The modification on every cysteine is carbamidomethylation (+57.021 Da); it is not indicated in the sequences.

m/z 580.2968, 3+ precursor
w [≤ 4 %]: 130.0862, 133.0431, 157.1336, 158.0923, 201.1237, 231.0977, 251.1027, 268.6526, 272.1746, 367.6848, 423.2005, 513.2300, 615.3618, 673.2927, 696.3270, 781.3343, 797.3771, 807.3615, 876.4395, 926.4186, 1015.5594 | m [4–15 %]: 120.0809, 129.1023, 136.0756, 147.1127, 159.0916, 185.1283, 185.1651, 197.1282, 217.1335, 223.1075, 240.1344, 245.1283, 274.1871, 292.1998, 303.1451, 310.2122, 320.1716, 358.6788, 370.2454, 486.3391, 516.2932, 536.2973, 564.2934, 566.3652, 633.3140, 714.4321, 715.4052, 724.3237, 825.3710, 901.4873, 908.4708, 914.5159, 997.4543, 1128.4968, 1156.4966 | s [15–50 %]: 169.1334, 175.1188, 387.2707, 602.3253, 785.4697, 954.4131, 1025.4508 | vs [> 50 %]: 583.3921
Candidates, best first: {"YRPFCTEAMPVLVR": 0.99}
Mods: only the fixed ones
Chemical formula: C78H123N21O20S2
Monoisotopic mass: 1737.8695 Da
Precursor mass error: -0.5 ppm
Matched intensity: 73%
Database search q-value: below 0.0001
Protein: Importin-5 (kpnb3, A0A8C4IUE8)
Residues: 936-949
Neutral mass: 1737.869 Da
Annotation: y5 583.3921; b7 954.4131; b8 1025.4508; y7 785.4697; y1 175.1188; y3 387.2707; PV-CO internal 169.1334; y5 2+ 292.1998; y6 714.4321; imm Y 136.0756; PF-CO internal 217.1335; a8 997.4543; b2-NH3 303.1451; y4 486.3391; PV internal 197.1282; PVL internal 310.2122; b2 320.1716; imm F 120.0809; b4 564.2934; a9 1128.4968; y2 274.1871; b6 825.3710; b5 724.3237; y5-NH3 566.3652; PF internal 245.1283; y3-NH3 370.2454; b9 1156.4966; a4 536.2973; y8 914.5159; y1-NH3 158.0923; TE internal 231.0977; a7 926.4186; imm C(cam) 133.0431; y9 1015.5594; b6-H2O 807.3615; a6 797.3771; a5 696.3270; b8 2+ 513.2300

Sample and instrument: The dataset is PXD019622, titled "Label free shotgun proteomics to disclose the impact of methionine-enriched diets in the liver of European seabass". Organism of origin: Dicentrarchus labrax. Sample details: material: liver; time: 85 days of feeding. Digest: trypsin. Run on Q Exactive.